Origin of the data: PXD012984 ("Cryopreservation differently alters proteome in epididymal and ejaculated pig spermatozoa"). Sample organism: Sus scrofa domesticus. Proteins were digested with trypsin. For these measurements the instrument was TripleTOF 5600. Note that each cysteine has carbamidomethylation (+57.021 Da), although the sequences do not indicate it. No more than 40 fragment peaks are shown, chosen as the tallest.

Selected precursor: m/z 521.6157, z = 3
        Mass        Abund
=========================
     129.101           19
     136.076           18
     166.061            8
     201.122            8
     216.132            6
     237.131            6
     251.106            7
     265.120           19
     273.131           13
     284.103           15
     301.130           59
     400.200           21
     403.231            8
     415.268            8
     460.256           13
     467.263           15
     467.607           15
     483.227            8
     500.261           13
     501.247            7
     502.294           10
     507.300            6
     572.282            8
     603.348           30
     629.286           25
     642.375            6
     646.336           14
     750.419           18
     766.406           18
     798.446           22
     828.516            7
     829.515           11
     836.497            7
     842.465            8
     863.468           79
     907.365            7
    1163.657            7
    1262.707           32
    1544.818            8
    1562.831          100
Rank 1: YHVTAKPYTVVER
Confidence: 0.99
Molecular formula: C72H111N19O20; Mass error: -0.0 ppm; Share of listed intensity explained: 67%; Backbone bonds with an ion: 10 of 12; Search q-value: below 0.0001; Precursor neutral mass: 1561.825 Da; Residues the ladder does not order: V11-R13
What each peak is: 403.231 y3, 502.294 y4, 603.348 y5, 766.406 y6, 863.468 y7, 1163.657 y10, 1262.707 y11, 467.263 y12^3, 301.130 b2, 400.200 b3, 501.247 b4, 572.282 b5, 483.227 b4-H2O, 273.131 a2, 1562.831 precursor, 201.122 internal VT, 265.120 internal YT, 460.256 internal AKPY, 136.076 Imm-Y